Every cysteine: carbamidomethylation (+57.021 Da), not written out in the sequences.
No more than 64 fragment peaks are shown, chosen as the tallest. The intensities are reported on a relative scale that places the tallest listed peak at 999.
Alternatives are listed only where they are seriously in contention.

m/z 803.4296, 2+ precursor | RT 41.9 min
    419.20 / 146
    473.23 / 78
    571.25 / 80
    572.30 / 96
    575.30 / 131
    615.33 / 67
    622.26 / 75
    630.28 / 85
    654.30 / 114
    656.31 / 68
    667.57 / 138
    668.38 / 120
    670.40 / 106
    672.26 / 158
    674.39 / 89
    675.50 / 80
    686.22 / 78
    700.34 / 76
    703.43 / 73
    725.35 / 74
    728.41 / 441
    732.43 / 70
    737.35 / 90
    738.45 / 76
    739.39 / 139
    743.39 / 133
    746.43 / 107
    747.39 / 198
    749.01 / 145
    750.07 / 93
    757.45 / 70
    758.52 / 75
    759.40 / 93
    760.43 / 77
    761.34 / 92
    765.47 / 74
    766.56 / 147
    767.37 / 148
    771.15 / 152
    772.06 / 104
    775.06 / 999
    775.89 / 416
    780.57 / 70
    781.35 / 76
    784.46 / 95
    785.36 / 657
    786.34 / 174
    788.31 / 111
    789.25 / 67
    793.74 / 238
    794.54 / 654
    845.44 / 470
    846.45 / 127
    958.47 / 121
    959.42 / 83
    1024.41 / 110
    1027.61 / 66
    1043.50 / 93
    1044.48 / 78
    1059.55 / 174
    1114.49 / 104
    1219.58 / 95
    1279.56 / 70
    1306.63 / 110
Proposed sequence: ISVSCTIGNVDTVLK
Probability: 0.99
Molecular formula: C68H120N18O24S
Mass error: +0.2 ppm
Matched intensity: 28%
Backbone bonds with an ion: 9 of 14
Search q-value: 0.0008
Precursor neutral mass: 1604.845 Da
Specificity: one end was not made by the enzyme
Peak identities: 575.30 (y_5), 674.39 (y_6), 788.31 (y_7), 845.44 (y_8), 958.47 (y_9), 1059.55 (y_10), 1219.58 (y_11), 1306.63 (y_12), 703.43 (y_13^2), 761.34 (b_7), 656.31 (y_6-H2O), 630.28 (b_6-H2O), 743.39 (b_7-H2O), 794.54 (precursor-H2O^2), 789.25 (y_7 13C), 846.45 (y_8 13C), 959.42 (y_9 13C)

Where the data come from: Conditions of this sample: run type: standard; material: synthetic tryptic peptide pool. Spectra from Orbitrap Fusion ETD, fragmentation method CID. Fragment masses are of low resolution, good to about 0.5 m/z. Source: synthetic peptides.